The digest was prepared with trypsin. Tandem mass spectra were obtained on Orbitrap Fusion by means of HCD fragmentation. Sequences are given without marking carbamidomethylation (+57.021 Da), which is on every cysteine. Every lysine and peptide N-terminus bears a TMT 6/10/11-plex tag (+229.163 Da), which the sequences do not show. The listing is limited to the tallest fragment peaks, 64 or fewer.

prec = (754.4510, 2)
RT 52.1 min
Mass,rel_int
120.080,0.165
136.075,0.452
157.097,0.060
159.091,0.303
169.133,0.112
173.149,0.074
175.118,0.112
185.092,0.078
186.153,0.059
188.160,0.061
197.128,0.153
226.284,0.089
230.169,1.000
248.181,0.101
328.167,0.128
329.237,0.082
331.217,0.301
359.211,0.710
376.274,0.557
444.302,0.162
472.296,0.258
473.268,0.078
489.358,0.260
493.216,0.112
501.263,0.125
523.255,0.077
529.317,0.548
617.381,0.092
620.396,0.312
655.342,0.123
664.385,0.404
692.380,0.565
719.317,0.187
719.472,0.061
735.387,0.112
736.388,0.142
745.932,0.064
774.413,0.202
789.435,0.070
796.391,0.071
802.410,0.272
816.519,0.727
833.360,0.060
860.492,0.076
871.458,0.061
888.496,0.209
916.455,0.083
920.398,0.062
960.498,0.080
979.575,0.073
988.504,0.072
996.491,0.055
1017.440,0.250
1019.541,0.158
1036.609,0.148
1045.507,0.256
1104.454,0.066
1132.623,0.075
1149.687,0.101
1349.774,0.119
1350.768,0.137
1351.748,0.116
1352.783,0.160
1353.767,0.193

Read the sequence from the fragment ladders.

Precursor: m/z 754.4510; charge: 2+; neutral mass: 1506.887 Da.

The y ions, taken from the C-terminus, build up from water plus a proton (19.018):
y1 376.274: +357.256 = K(+229.16)
y2 489.358: +113.084 = L/I
y3 620.396: +131.038 = M
y4 719.472: +99.076 = V
y5 816.519: +97.047 = P
y6 979.575: +163.056 = Y
y7 1036.609: +57.034 = G
y8 1149.687: +113.078 = L/I
Subtract the last y ion from the whole peptide (MH+): 358.21 = E with the terminal +229.16

b series | from N-terminus | start H+ (1.007):
b1 359.211: +358.204 = E with the terminal +229.16
b2 472.296: +113.085 = L/I
b3 529.317: +57.021 = G
b4 692.380: +163.063 = Y
b5 789.435: +97.055 = P
b6 888.496: +99.061 = V
b7 1019.541: +131.045 = M
b8 1132.623: +113.082 = L/I
The gap from the last b ion to the whole peptide (MH+, less water) is 357.26, which corresponds to K(+229.16)

So the match is EIGYPVMIK, and its mass works out to 1506.889 Da. The ladders do not distinguish L from I.

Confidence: 99%
Fragment ions:
mz,ion
230.169,cleaved tag
816.519,y5
359.211,b1
692.380,b4
376.274,y1
529.317,b3
136.075,Y immonium
664.385,a4
620.396,y3
331.217,a1
489.358,y2
472.296,b2
888.496,b6
444.302,a2
1019.541,b7
197.128,int(PV)
1036.609,y7
328.167,int(PVM)
169.133,int(PV-28)
1149.687,y8
1132.623,b8
979.575,y6
789.435,b5
745.932,parent-17^2
719.472,y4